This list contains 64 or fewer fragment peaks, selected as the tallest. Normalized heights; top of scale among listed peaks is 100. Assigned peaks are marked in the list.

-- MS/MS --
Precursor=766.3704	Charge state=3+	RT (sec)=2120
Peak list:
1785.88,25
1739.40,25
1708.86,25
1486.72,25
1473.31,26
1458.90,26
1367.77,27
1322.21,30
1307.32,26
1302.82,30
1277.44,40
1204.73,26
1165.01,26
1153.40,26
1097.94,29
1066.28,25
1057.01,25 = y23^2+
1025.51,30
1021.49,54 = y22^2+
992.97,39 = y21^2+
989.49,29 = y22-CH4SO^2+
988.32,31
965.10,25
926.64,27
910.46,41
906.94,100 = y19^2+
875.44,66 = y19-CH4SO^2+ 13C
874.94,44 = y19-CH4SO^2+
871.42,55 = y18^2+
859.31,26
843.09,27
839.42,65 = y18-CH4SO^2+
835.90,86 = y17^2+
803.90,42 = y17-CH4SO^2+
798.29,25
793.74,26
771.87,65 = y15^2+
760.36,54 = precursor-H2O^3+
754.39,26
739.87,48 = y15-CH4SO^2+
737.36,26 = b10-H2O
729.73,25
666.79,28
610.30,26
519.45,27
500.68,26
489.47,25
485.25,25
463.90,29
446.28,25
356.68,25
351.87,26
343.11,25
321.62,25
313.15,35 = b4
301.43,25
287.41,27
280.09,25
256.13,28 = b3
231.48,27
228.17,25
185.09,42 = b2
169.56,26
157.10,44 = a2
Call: SPAGTAAAGAPASSPEPSM[Oxidation]RPGTGR (0.90)
PTMs: oxidation on M19; Elemental formula: C93H153N31O35S; Bonds covered: 7 of 24; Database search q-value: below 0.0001; Source protein: EF-hand domain-containing protein (CHLRE_03g197500v5, A0A2K3DYQ5); Species: Chlamydomonas reinhardtii; Measured neutral mass: 2296.089 Da; Order not fixed by the main ion series: S1-P2, T5-A6, G9-A10, P11-R25

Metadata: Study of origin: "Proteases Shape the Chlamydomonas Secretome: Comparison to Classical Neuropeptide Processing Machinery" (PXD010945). Species: Chlamydomonas reinhardtii. Recorded for this sample: material: soluble secretome of mating gametes; extract: SDS-PAGE gel slice, tryptic digest. Enzyme: trypsin. The data come from Orbitrap Fusion.